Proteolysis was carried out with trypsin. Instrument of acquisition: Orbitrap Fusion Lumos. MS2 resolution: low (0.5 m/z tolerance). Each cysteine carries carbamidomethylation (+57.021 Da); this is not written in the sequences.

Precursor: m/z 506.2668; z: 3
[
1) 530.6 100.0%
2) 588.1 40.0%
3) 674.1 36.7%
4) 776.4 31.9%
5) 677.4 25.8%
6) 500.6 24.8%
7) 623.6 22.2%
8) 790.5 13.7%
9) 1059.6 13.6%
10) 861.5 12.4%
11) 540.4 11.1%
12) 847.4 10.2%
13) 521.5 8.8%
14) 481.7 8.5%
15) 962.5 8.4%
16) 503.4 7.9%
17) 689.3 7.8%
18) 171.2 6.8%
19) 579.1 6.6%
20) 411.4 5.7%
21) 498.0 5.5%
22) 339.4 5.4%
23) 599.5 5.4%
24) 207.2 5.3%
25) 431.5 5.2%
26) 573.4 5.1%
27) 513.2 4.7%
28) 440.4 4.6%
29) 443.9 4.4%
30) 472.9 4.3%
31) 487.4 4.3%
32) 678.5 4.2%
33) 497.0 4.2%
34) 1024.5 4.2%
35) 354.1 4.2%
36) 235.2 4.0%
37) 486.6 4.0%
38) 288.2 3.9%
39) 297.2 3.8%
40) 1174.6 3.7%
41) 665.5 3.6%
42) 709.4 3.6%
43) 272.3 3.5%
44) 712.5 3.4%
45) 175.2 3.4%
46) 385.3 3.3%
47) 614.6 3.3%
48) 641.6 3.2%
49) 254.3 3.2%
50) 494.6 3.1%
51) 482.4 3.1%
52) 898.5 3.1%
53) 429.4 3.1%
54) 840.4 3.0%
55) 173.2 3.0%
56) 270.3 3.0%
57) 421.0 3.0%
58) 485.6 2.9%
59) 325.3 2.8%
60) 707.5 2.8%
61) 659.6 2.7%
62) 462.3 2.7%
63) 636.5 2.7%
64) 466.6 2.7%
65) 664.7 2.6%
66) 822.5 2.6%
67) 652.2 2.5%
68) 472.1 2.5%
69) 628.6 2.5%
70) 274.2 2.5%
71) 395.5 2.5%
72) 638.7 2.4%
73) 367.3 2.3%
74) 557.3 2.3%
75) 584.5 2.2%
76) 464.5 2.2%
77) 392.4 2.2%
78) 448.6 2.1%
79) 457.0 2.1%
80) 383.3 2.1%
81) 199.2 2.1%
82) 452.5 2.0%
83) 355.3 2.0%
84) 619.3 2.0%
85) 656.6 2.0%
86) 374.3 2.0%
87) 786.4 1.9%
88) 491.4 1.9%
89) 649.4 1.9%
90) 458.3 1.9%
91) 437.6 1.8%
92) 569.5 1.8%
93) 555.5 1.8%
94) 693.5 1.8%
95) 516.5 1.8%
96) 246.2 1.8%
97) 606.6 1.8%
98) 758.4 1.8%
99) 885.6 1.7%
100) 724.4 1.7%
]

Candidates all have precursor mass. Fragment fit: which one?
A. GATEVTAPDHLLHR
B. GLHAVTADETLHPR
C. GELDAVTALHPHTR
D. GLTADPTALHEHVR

Candidate D: GLTADPTALHEHVR.

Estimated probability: 0.99
Peak labels: 171.2 is b2 | 175.2 is y1 | 272.3 is b3 | 274.2 is y2 | 458.3 is b5 | 500.6 is parent-H2O+++ | 521.5 is y9-H2O++ | 530.6 is y9++ | 540.4 is y4 | 588.1 is y10++ | 623.6 is y11++ | 674.1 is y12++ | 677.4 is y5 | 678.5 is y5 isotope | 709.4 is b8-H2O | 790.5 is y6 | 822.5 is b9-H2O | 840.4 is b9 | 861.5 is y7 | 962.5 is y8 | 1059.6 is y9 | 1174.6 is y10